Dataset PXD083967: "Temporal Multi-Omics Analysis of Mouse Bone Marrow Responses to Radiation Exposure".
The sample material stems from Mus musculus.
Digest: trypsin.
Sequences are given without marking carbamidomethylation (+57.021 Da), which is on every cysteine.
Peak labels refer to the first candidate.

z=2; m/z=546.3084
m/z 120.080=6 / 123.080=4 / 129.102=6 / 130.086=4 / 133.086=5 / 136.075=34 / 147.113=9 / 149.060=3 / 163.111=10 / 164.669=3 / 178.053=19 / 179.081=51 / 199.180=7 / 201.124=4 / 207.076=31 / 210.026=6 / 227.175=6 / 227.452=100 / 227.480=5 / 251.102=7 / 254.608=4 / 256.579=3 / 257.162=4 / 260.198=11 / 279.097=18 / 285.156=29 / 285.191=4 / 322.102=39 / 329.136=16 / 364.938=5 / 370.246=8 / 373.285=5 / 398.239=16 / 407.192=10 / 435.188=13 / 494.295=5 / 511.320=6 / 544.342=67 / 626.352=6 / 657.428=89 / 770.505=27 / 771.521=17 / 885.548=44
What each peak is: {"y_1-18": 129.10, "y_1-17": 130.09, "immonium Y": 136.08, "y_1": 147.11, "a_1": 179.08, "internal II-28": 199.18, "b_1": 207.08, "internal II": 227.18, "y_2": 260.20, "internal IGN": 285.16, "b_2": 322.10, "y_3": 373.29, "internal IIGN": 398.24, "a_3": 407.19, "b_3": 435.19, "y_5": 544.34, "y_6": 657.43, "y_7": 770.51, "y_8": 885.55}
Ranking:
1. [+43.0058]-YDIIGNILK | fairly high
Mods: carbamylation on the N-terminus; Chemical formula: C50H82N12O15; Theoretical neutral mass: 1090.6023 Da; Precursor mass error: -0.0 ppm; Matched intensity: 65%; Backbone bonds with an ion: 7 of 8; Protein's organism: Mus musculus